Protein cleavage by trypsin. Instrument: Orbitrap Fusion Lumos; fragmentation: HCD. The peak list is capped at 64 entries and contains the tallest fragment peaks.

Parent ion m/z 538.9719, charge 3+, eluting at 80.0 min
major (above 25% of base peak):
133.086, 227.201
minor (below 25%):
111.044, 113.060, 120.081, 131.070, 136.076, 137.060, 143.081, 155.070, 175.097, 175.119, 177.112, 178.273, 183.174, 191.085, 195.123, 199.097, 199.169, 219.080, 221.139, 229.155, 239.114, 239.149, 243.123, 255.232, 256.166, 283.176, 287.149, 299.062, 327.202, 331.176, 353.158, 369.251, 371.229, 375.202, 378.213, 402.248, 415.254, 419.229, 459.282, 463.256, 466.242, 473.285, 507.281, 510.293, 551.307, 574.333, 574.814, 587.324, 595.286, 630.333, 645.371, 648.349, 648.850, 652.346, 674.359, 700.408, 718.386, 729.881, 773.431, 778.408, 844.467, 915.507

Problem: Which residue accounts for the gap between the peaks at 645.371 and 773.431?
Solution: The gap equals 128.060 and corresponds to glutamine (Q), which has a residue mass of 128.059.

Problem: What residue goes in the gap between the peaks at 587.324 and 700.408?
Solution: With a residue mass of 113.084, leucine or isoleucine (L/I) matches the gap of 113.084.

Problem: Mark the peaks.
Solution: {"175.12": "y1 +R", "402.25": "y3 +LN", "473.29": "y4 +A", "574.33": "y5 +T", "645.37": "y6 +A", "773.43": "y7 +Q", "844.47": "y8 +A", "915.51": "y9 +A", "219.08": "b2 +SM", "587.32": "b6", "700.41": "b7 +I", "378.21": "y7-H2O(2+)", "191.09": "a2"}

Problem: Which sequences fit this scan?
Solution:
  SMLAALIAAQATALNR (99%)

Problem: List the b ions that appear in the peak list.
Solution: b2, b6 and b7.